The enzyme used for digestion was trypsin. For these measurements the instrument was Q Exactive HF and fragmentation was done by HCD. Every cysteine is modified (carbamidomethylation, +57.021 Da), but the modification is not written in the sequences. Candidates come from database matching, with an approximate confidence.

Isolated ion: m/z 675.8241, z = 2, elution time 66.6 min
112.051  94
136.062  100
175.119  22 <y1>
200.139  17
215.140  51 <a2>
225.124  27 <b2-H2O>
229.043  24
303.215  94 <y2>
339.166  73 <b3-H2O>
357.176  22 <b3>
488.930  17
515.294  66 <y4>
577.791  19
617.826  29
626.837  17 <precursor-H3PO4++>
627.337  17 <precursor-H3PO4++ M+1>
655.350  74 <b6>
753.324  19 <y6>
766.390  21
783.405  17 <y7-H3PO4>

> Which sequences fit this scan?
EINLQGT[Phospho]PDKR
Confidence in the match: 0.99

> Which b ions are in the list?
b3 and b6.

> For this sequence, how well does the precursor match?
Calculated m/z 675.8243 implies an error of -0.3 ppm.

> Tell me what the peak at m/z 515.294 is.
The peak at m/z 515.294 is the ion y4, which here means the last 4 residues (PDKR), charge 1+.

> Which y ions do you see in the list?
y1, y2, y4 and y6.